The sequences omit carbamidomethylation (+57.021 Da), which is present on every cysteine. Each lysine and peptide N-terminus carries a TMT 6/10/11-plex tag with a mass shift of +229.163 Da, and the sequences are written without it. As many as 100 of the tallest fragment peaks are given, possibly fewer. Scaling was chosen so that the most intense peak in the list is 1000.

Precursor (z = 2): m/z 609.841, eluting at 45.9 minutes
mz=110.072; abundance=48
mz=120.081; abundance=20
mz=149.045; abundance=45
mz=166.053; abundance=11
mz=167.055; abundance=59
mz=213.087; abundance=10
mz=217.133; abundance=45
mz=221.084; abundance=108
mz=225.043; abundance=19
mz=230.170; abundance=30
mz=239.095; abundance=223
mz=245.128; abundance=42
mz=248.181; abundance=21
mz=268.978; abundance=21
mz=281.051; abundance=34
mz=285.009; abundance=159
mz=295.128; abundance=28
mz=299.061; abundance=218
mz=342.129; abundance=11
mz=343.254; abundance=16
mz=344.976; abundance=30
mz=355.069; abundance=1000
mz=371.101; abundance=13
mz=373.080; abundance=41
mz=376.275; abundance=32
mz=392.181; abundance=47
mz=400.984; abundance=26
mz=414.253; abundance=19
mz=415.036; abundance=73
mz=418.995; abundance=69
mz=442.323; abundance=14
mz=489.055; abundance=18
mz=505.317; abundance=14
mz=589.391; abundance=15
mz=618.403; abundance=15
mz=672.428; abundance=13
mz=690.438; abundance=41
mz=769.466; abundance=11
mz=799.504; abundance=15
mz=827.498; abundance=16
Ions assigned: 295.13: y2, 392.18: y3, 343.25: b1, 442.32: b2, 589.39: b3, 690.44: b4, 827.50: b5, 414.25: b5^2, 672.43: b4-18, 799.50: a5, 110.07: imm H, 120.08: imm F, 230.17: cleaved tag
Plausible peptides:
1. LVFTHPFE (confidence 80%)
Neutral mass: 1217.667 Da

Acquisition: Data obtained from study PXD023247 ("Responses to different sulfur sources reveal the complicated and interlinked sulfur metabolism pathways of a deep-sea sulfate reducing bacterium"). Source organism: Oceanidesulfovibrio marinus. Recorded for this sample: run type: fraction series; strain: CS1; material: cells. enzyme=trypsin. Setup: Q Exactive Plus, HCD.